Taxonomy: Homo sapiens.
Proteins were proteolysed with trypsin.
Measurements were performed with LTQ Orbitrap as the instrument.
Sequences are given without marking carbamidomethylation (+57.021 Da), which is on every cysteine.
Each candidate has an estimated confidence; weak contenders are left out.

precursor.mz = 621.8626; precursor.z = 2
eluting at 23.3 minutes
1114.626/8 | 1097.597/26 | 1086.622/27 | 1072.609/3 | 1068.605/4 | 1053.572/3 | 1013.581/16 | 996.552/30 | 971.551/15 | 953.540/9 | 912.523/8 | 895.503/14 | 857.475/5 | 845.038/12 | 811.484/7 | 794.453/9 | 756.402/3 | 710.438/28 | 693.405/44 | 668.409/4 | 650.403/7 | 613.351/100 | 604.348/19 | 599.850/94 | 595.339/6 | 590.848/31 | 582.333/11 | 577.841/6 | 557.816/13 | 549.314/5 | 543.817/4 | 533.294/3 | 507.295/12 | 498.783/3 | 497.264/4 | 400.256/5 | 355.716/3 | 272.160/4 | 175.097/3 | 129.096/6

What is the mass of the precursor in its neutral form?
The calculation (m/z − 1.00728) × 2 returns 1241.711 Da.

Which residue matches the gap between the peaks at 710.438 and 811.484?
The difference is 101.046, which corresponds to threonine (T), residue mass 101.048.

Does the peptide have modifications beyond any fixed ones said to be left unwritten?
No, nothing to report.

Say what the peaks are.
y6+ = 710.438; y6++ = 355.716; y7+ +T = 811.484; y8+ +T = 912.523; y9+ +T = 1013.581; y9++ = 507.295; y10+ +T = 1114.626; y10++ = 557.816; b5+ = 533.294; b9+ = 971.551; b10+ +P = 1068.605; y6-NH3+ = 693.405; y7-NH3+ = 794.453; y8-NH3+ = 895.503; y9-NH3+ = 996.552; y9-NH3++ = 498.783; y10-NH3+ = 1097.597; y10-NH3++ = 549.314; b9-H2O+ = 953.540; p-NH3++ = 613.351

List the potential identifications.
{"KTTTTPGRKPR": "99%"}

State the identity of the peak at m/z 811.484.
The peak at m/z 811.484 comes from y7+, that is, the last 7 residues (TPGRKPR), charge 1+.

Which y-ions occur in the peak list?
y6, y7, y8, y9 and y10.